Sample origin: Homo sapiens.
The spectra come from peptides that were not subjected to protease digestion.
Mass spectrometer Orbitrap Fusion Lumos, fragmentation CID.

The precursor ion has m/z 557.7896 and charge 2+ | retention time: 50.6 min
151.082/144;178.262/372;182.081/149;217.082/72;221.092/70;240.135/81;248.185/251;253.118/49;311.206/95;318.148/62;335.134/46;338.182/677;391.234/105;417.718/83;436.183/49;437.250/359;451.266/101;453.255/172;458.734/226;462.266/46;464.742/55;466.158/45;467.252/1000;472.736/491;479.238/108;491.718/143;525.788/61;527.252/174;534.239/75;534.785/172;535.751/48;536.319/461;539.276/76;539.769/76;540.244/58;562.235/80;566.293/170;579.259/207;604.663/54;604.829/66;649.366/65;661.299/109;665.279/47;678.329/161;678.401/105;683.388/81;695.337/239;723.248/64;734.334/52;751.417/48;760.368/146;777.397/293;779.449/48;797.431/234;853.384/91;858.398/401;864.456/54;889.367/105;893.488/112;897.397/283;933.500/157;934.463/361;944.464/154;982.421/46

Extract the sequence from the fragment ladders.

The precursor at m/z 557.7896 with charge 2+ has a neutral mass of 1113.565 Da.

y ladder from the C-terminus, baseline water + proton = 19.018:
y1 182.081: +163.063 = Y
y2 338.182: +156.101 = R
y3 437.250: +99.068 = V
y4 536.319: +99.069 = V
y5 683.388: +147.069 = F
y6 797.431: +114.043 = N
y7 944.464: +147.033 = M(+15.99)
From the end of the y ladder to the whole peptide (MH+): 170.11 = tentatively A + V, or G + L/I, order unknown

b series (read from the N-terminus; start 1.007, a proton):
b? 318.148: +317.141 = an unread stretch
b? 579.259: +261.111 = tentatively F + N, order unknown
b? 678.329: +99.070 = V
b? 777.397: +99.068 = V
b? 933.500: +156.103 = R
Mass difference, last b ion to MH+ minus H2O: 163.06 = Y

Together the steps give <gap 170.11>M[+15.9949]NFVVRY, with each open stretch written as its mass.

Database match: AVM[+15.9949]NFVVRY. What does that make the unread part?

AV accounts for the 170.11 gap (calc. 170.106).
The whole peptide comes to 1113.564 Da, against 1113.565 measured.

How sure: 99%
What each peak is: 182.081 [y(1)], 338.182 [y(2)], 437.250 [y(3)], 536.319 [y(4)], 683.388 [y(5)], 797.431 [y(6)], 944.464 [y(7)], 472.736 [y(7) 2+], 318.148 [b(3)], 579.259 [b(5)], 678.329 [b(6)], 777.397 [b(7)], 933.500 [b(8)], 467.252 [b(8) 2+], 562.235 [b(5)-NH3], 661.299 [b(6)-NH3], 760.368 [b(7)-NH3], 458.734 [b(8)-NH3 2+], 525.788 [parent-CH4SO 2+]
Further peaks fit a co-eluting peptide: GTVYEDLRY/2 at m/z 558.27, with 451.266 [y(3)], 566.293 [y(4)], 665.279 [b(6)], 695.337 [y(5)], 858.398 [y(6)], 934.463 [b(8)]